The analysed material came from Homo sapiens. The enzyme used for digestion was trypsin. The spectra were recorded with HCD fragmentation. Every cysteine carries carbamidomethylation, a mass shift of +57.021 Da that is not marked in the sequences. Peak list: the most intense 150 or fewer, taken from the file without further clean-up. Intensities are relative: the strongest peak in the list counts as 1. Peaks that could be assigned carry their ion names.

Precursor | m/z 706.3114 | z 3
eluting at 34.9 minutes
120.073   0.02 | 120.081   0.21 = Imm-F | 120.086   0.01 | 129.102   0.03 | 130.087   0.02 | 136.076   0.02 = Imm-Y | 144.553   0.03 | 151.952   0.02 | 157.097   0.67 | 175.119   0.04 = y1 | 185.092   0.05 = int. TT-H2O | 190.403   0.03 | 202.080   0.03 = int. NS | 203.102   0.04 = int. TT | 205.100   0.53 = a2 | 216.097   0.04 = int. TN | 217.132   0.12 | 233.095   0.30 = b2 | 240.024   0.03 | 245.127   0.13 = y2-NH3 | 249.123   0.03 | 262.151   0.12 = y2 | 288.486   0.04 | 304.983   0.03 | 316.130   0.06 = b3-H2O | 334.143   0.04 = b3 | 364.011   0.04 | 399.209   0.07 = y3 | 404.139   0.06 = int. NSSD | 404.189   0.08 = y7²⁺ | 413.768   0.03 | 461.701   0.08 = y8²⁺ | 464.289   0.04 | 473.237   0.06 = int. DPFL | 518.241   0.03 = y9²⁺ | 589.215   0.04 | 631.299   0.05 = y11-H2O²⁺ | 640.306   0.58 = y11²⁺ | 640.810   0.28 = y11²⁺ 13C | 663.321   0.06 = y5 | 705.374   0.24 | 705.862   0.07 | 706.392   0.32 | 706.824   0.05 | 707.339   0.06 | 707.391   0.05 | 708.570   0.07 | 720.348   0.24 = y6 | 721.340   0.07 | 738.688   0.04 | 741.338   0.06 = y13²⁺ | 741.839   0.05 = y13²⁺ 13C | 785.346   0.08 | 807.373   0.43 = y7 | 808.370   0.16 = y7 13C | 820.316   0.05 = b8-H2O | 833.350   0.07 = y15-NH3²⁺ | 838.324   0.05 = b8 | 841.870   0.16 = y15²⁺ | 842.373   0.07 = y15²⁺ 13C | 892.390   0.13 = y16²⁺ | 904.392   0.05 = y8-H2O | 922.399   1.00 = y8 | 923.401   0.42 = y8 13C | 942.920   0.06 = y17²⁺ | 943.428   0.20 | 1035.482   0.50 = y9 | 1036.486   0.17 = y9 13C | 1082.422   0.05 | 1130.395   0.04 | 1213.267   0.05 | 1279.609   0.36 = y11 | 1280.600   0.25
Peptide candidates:
* TMTTNSSDPFLN(deam)SGTYHSR: firm
Chemical formula: C88H133N25O34S
Mass error: -2.1 ppm
Matched intensity: 71%
Bond coverage: 13 of 18
Organism: Homo sapiens
Measured neutral mass: 2115.912 Da